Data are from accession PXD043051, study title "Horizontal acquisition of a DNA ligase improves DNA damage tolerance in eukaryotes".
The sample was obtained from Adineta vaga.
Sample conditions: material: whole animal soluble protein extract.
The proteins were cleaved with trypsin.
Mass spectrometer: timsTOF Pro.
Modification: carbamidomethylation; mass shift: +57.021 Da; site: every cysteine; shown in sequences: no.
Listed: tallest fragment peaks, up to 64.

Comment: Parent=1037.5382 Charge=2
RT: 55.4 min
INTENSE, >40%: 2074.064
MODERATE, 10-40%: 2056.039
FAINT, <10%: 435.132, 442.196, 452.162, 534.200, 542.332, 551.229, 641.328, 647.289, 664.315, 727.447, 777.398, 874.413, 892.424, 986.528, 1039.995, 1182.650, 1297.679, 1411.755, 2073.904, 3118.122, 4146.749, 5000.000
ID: QYCVILDPVGSDGKPQLGK - 0.90
Modified residues: only the fixed ones; Formula: C91H148N24O29S; Calculated mass: 2073.0565 Da; Matched intensity: 76%
Labelled peaks: 542.33 is y5, 727.45 is y7, 986.53 is y10, 1182.65 is y12, 1297.68 is y13, 452.16 is b3, 551.23 is b4, 664.32 is b5, 777.40 is b6, 892.42 is b7, 435.13 is b3-NH3, 534.20 is b4-NH3, 647.29 is b5-NH3, 874.41 is b7-H2O, 2074.06 is precursor